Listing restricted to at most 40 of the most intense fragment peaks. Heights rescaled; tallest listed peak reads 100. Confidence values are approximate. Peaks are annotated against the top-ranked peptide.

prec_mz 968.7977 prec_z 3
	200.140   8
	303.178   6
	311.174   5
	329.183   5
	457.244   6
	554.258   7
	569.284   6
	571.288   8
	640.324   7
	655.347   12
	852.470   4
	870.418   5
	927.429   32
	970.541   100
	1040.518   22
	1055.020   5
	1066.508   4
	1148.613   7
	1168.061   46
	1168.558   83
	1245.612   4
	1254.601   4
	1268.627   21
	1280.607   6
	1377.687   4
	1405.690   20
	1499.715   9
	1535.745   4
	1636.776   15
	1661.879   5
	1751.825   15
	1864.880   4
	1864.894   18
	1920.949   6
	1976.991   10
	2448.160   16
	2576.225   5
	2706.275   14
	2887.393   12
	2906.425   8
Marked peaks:
- b2, 200.140
- y3, 303.178
- b3-18, 311.174
- b3, 329.183
- b4, 457.244
- b5-17, 554.258
- y5, 569.284
- b5, 571.288
- y6, 640.324
- y8, 870.418
- y9, 927.429
- y10, 1040.518
- b21(2+), 1168.558
- y12, 1268.627
- y13, 1405.690
- b13, 1499.715
- b14, 1636.776
- b16, 1864.880
- y18, 1976.991
- y22, 2448.160
- y23, 2576.225
Best candidate: AKEQNPEMIISEEHVELGTEAHEAGR
Est. probability: 0.99
Precursor mass error: -0.2 ppm
Intensity explained: 52%
Bonds covered: 13 of 25
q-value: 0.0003
From protein: PRC-barrel domain protein (SRIMR7_11620, A0ABY3YY85)
Protein's organism: Streptomyces rimosus
Observed mass: 2903.371 Da
Stretches of unproven order: A1-K2, P6-M8, I9-E13, V15-E16, T19-E20, H22-E23, A24-R26

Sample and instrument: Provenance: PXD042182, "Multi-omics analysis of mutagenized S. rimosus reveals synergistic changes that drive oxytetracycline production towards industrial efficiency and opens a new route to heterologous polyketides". Source organism: Streptomyces rimosus subsp. rimosus. The sample: material: cells. For digestion, trypsin was used. The instrument in this experiment was Q Exactive HF. The software merged each recognised isotope cluster into one peak at charge 1.